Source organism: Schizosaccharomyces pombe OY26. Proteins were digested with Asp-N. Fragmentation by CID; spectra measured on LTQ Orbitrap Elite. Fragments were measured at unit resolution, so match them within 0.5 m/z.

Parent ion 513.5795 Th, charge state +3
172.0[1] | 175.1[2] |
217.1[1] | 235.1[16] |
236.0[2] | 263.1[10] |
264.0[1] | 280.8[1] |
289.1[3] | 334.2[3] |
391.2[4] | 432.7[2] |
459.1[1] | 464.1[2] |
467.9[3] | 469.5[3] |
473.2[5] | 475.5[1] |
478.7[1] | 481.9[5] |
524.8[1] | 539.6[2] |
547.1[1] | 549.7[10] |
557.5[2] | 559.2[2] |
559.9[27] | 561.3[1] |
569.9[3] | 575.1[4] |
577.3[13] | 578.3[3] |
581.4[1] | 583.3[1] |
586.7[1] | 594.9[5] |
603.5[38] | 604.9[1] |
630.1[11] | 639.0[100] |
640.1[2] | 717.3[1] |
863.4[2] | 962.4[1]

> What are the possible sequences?
DFAGTKENVWERS
Match confidence: 0.99

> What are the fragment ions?
y4 = 577.3, y4++ = 289.1, y10++ = 603.5, y11++ = 639.0, b2 = 263.1, b3 = 334.2, b8 = 863.4, b9++ = 481.9, a2 = 235.1, y4 iso1 = 578.3

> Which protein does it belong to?
Probable ketol-acid reductoisomerase, mitochondrial (ilv5, P78827), residues 59 to 71.